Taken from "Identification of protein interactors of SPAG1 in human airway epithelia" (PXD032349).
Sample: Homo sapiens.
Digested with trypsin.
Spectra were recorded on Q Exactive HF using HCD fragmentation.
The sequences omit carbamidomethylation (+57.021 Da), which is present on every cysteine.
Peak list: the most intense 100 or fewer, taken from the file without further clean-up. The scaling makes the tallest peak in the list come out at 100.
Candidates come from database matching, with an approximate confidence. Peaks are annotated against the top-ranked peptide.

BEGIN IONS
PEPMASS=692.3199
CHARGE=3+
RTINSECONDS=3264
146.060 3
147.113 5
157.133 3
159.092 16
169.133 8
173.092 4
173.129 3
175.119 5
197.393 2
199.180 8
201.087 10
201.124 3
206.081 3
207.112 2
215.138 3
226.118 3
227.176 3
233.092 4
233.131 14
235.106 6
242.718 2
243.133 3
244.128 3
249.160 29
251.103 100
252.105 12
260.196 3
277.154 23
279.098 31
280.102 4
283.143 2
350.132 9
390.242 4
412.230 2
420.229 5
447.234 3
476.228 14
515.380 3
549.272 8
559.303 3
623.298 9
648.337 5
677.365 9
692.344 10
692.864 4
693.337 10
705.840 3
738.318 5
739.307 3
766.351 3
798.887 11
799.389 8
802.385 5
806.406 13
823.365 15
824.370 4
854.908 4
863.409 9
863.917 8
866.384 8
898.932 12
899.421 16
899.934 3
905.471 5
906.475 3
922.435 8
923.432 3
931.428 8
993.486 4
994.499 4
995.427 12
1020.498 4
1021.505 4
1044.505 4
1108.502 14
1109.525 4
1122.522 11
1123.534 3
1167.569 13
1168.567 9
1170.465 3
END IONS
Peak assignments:
  147.113 y1 +K
  260.196 y2 +L
  420.229 y3 +C
  549.272 y4 +E
  677.365 y5 +K
  806.406 y6 +E
  905.471 y7 +V
  1020.498 y8 +D
  1167.569 y9 +F
  648.337 y10++ +K
  705.840 y11++ +D
  798.887 y12++ +W
  863.409 y13++ +E
  898.932 y14++ +A
  279.098 b2 +DY
  350.132 b3 +A
  1170.465 b9
  854.908 y13-NH3++
  251.103 a2
  173.092 internal AE-CO
  201.087 internal AE
  207.112 internal YA-CO
  235.106 internal YA
  244.128 internal DK
  159.092 Imm-W
  252.105 a2 isotope
  280.102 b2 isotope
  799.389 y12++ isotope
  863.917 y13++ isotope
  906.475 y7 isotope
  1021.505 y8 isotope
  1168.567 y9 isotope
ID: DYAEWDKFDVEKECLK
Chance of being right: 0.99
Elemental formula: C93H135N21O31S
Precursor mass error: +1.2 ppm
Intensity explained: 52%
Cleavages seen: 14 of 15
Protein match: Sperm-associated antigen 1 (SPAG1, Q07617)
Location: 157-172
Measured neutral mass: 2073.938 Da
Order not fixed by the main ion series: D1-Y2